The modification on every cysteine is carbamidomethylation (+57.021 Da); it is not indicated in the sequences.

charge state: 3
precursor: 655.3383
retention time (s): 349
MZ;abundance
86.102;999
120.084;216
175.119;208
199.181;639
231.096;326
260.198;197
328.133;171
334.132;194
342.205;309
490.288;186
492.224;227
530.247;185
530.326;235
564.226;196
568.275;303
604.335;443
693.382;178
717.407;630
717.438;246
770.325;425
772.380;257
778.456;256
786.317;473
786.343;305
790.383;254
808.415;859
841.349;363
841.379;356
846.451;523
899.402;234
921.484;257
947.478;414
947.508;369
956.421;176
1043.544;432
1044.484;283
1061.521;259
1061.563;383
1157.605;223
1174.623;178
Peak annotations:
- a2, 199.181
- y2, 260.198
- b3, 342.205
- y4, 490.288
- y5, 604.335
- y6, 717.407
- b7-H2O, 772.380
- b7, 790.383
- y7, 846.451
- y8, 947.508
- y9-H2O, 1043.544
- y9, 1061.563
- y10-NH3, 1157.605
- y10, 1174.623
Candidate: ILDAFTELNTELNTELK (almost certain)
Error: -11.1 ppm | Residues whose order the peaks leave open: I1-D3, A4-E7, T14-E15, L16-K17

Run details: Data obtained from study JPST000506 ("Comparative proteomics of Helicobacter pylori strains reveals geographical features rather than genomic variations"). Sample conditions: organism: Helicobacter pylori. Enzyme used for proteolysis: trypsin.